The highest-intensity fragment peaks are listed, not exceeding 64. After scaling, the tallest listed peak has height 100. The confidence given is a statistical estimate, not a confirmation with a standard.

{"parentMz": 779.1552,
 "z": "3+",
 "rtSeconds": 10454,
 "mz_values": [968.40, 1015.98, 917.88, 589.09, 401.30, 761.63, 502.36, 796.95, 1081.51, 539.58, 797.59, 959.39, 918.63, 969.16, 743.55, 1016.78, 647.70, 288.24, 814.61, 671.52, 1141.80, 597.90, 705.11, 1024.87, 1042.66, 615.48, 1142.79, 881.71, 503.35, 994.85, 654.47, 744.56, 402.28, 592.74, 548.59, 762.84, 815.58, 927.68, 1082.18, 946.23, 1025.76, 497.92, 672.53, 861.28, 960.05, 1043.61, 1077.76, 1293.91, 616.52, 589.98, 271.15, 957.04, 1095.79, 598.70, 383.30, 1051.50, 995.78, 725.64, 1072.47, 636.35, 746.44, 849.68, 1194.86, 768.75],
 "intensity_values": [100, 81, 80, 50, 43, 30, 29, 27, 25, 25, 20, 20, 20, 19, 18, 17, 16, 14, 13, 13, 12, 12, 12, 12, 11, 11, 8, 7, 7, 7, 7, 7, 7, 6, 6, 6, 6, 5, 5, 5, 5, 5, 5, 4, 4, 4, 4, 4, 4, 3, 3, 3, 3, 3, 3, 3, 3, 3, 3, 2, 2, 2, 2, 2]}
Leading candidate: (tmt)-TINIPLLTVVDLAQLTLLR
Probability correct: 0.99
Formula: C105[13C]4H192N25[15N]O29
Calculated mass: 2334.4453 Da
Intensity explained: 80%
Cleavages seen: 13 of 18
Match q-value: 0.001
Source protein: Lysosome membrane protein 2 (Scarb2, O35114)
Organism: Mus musculus
Neutral mass: 2334.444 Da
Residues the ladder does not order: T1-I4, P5-L6, L7-T8
Fragment annotation: {"y2+": 288.24, "y3+": 401.30, "y4+": 502.36, "y5+": 615.48, "y6+": 743.55, "y7+": 814.61, "y8+": 927.68, "y9+": 1042.66, "y10+": 1141.80, "b4+": 671.52, "b6+": 881.71, "b8+": 1095.79, "b9+": 1194.86, "b9++": 597.90, "b10+": 1293.91, "b10++": 647.70, "b11++": 705.11, "b12++": 761.63, "b13++": 796.95, "b14++": 861.28, "b15++": 917.88, "b16++": 968.40, "b17++": 1024.87, "b18++": 1081.51, "y3-H2O+": 383.30, "b4-NH3+": 654.47, "b8-H2O+": 1077.76, "b9-H2O++": 589.09, "b16-H2O++": 959.39, "b17-H2O++": 1015.98, "y3+ isotope": 402.28, "y4+ isotope": 503.35, "y5+ isotope": 616.52, "b4+ isotope": 672.53, "y6+ isotope": 744.56, "y7+ isotope": 815.58, "y9+ isotope": 1043.61, "y10+ isotope": 1142.79}

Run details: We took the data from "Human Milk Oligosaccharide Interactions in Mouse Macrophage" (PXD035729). Organism(s): Mus musculus. Recorded for this sample: strain: RAW 264.7; material: macrophage cells; extract: streptavidin enrichment of probe-crosslinked proteins. Protease used: trypsin. Fragmented using CID. The fragment scans are low resolution (about ±0.5 m/z).